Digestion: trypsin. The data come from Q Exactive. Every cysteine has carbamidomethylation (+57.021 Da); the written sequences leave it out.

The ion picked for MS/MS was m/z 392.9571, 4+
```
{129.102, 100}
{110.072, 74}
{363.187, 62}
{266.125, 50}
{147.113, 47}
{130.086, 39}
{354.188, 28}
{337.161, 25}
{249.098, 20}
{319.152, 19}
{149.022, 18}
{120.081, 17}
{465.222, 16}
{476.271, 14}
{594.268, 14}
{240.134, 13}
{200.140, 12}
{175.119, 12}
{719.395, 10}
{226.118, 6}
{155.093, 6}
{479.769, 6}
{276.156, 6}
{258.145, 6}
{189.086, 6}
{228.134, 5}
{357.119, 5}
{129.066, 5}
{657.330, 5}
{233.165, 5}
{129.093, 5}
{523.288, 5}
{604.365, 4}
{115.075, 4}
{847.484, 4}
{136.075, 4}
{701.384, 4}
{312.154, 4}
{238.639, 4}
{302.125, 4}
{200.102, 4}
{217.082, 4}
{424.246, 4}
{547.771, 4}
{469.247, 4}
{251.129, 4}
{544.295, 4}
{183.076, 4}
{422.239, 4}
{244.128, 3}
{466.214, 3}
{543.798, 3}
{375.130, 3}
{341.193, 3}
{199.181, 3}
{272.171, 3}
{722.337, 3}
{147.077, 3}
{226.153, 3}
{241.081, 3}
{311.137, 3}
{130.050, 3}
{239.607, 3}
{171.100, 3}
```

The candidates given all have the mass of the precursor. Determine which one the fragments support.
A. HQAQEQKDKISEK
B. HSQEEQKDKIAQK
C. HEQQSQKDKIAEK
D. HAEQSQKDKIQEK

A, which is HQAQEQKDKISEK.

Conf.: 0.99
Peak annotations: 110.072 [imm(H)], 129.102 [y(1)-H2O+], 130.086 [y(1)-NH3+], 147.113 [y(1)+], 189.086 [int SE-CO], 200.102 [int QA], 217.082 [int SE], 238.639 [y(4)++], 244.128 [int KD], 249.098 [b(2)-NH3+], 258.145 [y(2)-H2O+], 266.125 [b(2)+], 276.156 [y(2)+], 319.152 [b(3)-H2O+], 337.161 [b(3)+], 363.187 [y(3)+], 424.246 [y(7)++], 465.222 [b(4)+], 476.271 [y(4)+], 543.798 [y(9)-H2O++], 544.295 [y(9)-H2O++ iso1], 594.268 [b(5)+], 604.365 [y(5)+], 701.384 [y(6)-H2O+], 719.395 [y(6)+], 847.484 [y(7)+]